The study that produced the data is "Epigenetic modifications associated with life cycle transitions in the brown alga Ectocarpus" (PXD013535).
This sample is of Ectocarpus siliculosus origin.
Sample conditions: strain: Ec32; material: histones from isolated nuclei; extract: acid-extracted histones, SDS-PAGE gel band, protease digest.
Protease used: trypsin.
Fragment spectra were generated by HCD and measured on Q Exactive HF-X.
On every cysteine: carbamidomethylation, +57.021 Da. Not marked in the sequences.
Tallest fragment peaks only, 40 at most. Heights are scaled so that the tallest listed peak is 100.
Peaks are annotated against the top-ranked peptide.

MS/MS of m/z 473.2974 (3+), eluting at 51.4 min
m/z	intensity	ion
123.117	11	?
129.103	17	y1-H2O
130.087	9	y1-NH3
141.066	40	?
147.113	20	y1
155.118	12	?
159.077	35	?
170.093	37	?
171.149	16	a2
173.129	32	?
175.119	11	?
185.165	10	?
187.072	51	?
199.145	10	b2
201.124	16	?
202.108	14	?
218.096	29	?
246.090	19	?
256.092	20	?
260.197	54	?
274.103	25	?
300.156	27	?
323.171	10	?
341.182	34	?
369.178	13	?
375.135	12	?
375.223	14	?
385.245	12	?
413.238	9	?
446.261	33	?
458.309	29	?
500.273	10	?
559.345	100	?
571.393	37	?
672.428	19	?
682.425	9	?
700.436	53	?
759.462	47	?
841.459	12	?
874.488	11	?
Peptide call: VVVIATAGVYGIKK - weak
Precursor neutral mass: 1416.870 Da